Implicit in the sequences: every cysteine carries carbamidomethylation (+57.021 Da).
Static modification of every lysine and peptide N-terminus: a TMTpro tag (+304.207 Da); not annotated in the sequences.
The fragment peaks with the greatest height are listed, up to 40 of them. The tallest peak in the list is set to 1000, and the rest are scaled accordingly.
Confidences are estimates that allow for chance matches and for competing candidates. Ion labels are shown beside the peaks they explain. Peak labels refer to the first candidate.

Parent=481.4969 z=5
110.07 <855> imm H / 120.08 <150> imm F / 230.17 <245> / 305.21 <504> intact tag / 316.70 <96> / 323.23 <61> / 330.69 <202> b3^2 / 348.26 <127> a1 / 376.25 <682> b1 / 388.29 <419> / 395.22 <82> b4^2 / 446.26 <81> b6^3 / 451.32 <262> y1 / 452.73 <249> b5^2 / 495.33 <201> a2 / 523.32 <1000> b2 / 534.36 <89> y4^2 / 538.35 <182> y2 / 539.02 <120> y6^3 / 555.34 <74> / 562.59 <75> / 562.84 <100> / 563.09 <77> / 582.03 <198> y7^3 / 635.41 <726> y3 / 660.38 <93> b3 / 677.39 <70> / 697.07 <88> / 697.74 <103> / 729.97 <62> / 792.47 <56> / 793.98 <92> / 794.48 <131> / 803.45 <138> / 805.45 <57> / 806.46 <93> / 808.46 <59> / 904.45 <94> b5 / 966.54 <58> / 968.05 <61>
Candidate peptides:
- AFHEDKKPSK (secure, 99%)
Mods: only the fixed ones; Chemical formula: C85[13C]28H183N19[15N]8O28; Mass error: +2.2 ppm; Explained intensity: 73%; Taxon: Mus musculus; Precursor neutral mass: 2402.448 Da

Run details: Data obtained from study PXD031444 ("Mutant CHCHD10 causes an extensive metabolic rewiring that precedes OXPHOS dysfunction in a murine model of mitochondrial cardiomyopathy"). Source organism: Mus musculus. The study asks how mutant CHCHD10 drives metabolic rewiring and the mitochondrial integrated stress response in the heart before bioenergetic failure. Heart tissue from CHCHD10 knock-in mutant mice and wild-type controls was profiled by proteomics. Sample conditions: material: heart. Protein digestion was performed with trypsin. How were the spectra acquired? On Orbitrap Fusion Lumos, using HCD.